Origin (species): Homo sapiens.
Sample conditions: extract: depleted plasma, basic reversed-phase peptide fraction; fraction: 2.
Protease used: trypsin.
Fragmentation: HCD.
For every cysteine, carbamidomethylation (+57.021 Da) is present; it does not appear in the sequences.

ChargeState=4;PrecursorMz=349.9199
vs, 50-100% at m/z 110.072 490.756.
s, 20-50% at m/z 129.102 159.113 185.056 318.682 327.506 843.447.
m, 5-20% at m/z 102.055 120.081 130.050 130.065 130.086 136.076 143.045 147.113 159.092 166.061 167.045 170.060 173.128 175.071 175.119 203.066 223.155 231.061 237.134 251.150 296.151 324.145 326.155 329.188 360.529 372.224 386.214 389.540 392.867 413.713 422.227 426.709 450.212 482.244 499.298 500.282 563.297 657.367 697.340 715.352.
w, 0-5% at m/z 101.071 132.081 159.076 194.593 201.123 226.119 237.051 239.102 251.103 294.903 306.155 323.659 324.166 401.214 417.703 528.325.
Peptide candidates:
* DN(deam)SVHWERPQK (99%)
Modifications: deamidation on N2 | Formula: C60H89N19O20 | Error: -1.9 ppm | Matched intensity: 56% | Protein match: Alpha-2-macroglobulin (A2M, P01023) | Taxon: Homo sapiens
Fragment matches:
101.071: Q immonium
102.055: E immonium
110.072: H immonium
129.102: y1-H2O
130.086: y1-NH3
147.113: y1
159.092: W immonium
203.066: a2
226.119: int. PQ
231.061: b2
237.134: int. VH
296.151: int. HW-CO
306.155: int. SVH-H2O
324.145: int. HW
324.166: int. SVH
327.506: y7^3
329.188: y5^2
360.529: y8^3
372.224: y3
389.540: y9^3
413.713: y6-NH3^2
422.227: y6^2
482.244: y7-NH3^2
490.756: y7^2
528.325: y4
657.367: y5
843.447: y6